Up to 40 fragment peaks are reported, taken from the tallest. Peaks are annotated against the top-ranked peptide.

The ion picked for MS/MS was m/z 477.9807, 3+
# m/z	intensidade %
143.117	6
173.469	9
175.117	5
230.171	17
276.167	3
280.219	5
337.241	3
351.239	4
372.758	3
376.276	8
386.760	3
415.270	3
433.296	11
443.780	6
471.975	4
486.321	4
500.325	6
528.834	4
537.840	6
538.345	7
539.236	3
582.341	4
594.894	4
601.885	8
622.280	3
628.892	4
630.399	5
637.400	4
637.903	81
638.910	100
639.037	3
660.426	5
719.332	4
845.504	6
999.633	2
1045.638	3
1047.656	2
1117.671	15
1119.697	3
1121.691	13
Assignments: 230.17: intact tag, 433.30: y2, 376.28: y1, 845.50: y8, 500.33: b7(2+), 443.78: b6(2+), 660.43: y5, 471.98: prec-H2O(3+), 351.24: b3(2+), 528.83: b8(2+), 415.27: b5(2+), 386.76: b4(2+), 999.63: b7
Ranked matches: {"(tmt)-K(tmt)GGAGGLGK(tmt)": "99%"}
Modified residues: a TMT 6/10/11-plex tag on the N-terminus, a TMT 6/10/11-plex tag on K1 and a TMT 6/10/11-plex tag on K9 | Molecular formula: C55[13C]12H117N14[15N]3O16 | Theoretical neutral mass: 1430.9178 Da | Error: +1.7 ppm | Explained intensity: 21% | Backbone bonds with an ion: 7 of 8 | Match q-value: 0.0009 | Organism: Chlamydomonas reinhardtii | Measured neutral mass: 1430.920 Da | Stretches of unproven order: none

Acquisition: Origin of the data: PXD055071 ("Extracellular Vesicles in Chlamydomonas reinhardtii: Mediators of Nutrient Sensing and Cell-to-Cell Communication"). The sample under study is from Chlamydomonas reinhardtii. Sample conditions: material: extracellular vesicles from culture medium. Digested with trypsin. Mass spectrometer: Orbitrap Fusion. Fragmentation method: HCD.